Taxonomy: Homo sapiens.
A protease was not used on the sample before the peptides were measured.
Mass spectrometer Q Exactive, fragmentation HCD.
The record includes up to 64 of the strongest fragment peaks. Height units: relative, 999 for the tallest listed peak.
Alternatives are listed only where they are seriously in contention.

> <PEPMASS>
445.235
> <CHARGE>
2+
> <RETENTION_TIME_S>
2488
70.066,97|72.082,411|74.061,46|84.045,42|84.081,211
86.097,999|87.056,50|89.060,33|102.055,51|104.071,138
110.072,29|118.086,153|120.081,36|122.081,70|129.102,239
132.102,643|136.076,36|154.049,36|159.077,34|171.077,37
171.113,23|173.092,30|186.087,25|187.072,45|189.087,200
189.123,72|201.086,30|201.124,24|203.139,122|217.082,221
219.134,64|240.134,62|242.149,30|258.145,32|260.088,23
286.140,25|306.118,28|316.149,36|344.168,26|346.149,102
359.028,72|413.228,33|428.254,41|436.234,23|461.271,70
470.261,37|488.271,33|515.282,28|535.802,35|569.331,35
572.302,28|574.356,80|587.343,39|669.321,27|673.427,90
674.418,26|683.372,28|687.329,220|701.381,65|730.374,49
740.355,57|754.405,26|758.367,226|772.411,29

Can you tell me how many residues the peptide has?
The peptide is 9 residues long.

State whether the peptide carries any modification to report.
No modification to report.

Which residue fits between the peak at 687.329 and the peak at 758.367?
The step is 71.038; alanine (A) has residue mass 71.037 and matches it.

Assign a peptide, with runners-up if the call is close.
KEGLSGDAL
Reliability: 99%

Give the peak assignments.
[(84.045, "Imm-E-H2O"), (84.081, "Imm-K-NH3"), (86.097, "Imm-L/I"), (102.055, "Imm-E"), (132.102, "y1"), (159.077, "internal EG-CO"), (171.113, "internal GL"), (187.072, "internal EG"), (201.124, "internal LS"), (203.139, "y2"), (240.134, "b2-H2O"), (258.145, "b2"), (260.088, "internal SGD"), (344.168, "b7 2+"), (428.254, "b4"), (436.234, "p-H2O 2+"), (515.282, "b5"), (572.302, "b6"), (669.321, "b7-H2O"), (687.329, "b7"), (730.374, "a8"), (740.355, "b8-H2O"), (758.367, "b8")]

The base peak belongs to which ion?
The peak at m/z 86.097 is Imm-L/I: the immonium ion of leucine or isoleucine.

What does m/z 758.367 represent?
The ion observed at m/z 758.367 is b8. It represents the first 8 residues (KEGLSGDA), charge 1+.

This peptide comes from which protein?
SEC14-like protein 1 (SEC14L1, Q92503), residues 214 to 222.

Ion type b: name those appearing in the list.
b2, b4, b5, b6, b7 and b8.